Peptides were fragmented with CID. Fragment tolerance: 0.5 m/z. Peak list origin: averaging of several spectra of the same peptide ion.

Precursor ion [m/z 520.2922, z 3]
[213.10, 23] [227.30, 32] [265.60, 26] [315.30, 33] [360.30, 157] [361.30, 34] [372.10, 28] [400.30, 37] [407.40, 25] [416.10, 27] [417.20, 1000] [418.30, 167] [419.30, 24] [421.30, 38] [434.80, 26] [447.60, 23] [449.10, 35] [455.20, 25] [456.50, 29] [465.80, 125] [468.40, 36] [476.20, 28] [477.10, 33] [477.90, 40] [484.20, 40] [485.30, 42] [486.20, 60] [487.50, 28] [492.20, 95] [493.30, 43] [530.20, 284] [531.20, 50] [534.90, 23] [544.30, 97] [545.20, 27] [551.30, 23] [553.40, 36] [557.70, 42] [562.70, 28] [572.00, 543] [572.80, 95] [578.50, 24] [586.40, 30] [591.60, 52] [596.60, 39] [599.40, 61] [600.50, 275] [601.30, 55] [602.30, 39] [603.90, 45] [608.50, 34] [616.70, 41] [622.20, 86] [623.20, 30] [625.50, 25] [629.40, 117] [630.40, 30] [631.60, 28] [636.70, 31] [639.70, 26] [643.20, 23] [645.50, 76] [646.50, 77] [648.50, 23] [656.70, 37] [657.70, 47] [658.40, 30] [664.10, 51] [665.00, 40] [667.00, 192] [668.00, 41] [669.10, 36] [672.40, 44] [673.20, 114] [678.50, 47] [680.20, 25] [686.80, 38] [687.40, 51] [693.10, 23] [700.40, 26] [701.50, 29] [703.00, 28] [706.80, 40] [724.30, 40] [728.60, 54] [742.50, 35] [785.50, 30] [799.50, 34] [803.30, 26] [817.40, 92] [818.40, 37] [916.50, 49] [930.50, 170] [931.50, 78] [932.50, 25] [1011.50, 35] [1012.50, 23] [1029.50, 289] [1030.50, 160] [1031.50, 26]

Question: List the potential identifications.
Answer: {"LLMGESSVLVLGGQR": "99%"}

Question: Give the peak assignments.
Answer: 417.20 (y4+), 418.30 (y4+ isotope), 465.80 (b9++), 530.20 (y5+), 531.20 (y5+ isotope), 544.30 (b5+), 545.20 (b5+ isotope), 572.00 (b11++), 600.50 (b12++), 629.40 (y6+), 630.40 (y6+ isotope), 667.00 (y13++), 742.50 (y7+), 817.40 (b8+), 818.40 (b8+ isotope), 930.50 (b9+), 931.50 (b9+ isotope), 1029.50 (b10+), 1030.50 (b10+ isotope)

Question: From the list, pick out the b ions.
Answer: b5, b8, b9, b10, b11 and b12.

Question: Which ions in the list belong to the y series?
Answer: y4, y5, y6, y7 and y13.